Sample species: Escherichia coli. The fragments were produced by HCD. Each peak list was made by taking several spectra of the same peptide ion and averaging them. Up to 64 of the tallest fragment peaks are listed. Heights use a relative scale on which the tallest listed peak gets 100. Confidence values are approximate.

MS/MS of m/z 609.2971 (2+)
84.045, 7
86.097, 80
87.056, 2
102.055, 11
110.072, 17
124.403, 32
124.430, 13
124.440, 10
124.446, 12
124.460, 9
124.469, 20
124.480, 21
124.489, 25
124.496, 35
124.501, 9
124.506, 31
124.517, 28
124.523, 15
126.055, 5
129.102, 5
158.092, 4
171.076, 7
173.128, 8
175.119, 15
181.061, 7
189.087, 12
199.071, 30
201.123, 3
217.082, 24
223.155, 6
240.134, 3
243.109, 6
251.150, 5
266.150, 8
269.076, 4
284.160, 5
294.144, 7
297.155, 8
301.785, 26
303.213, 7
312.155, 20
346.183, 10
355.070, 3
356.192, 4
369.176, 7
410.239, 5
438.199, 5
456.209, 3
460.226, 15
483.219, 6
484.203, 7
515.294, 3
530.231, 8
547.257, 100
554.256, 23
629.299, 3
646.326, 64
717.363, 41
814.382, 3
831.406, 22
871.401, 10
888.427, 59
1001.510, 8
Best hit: ESLGNAVSNGNR (0.99)
Mods: none | Chemical formula: C47H80N18O20 | Explained intensity: 60% | Bonds covered: 9 of 11
Ions assigned:
- immonium E-H2O, 84.045
- immonium L/I, 86.097
- immonium N, 87.056
- a1, 102.055
- y1-NH3, 158.092
- int. SL-CO, 173.128
- y1, 175.119
- a2, 189.087
- b2-H2O, 199.071
- int. SL, 201.123
- b2, 217.082
- int. GNA, 243.109
- b3-H2O, 312.155
- y3, 346.183
- int. LGNA, 356.192
- b4-H2O, 369.176
- y4, 460.226
- b5-H2O, 483.219
- b5-NH3, 484.203
- y5-NH3, 530.231
- y5, 547.257
- b6-H2O, 554.256
- y6-NH3, 629.299
- y6, 646.326
- y7, 717.363
- y8-NH3, 814.382
- y8, 831.406
- y9-NH3, 871.401
- y9, 888.427
- y10, 1001.510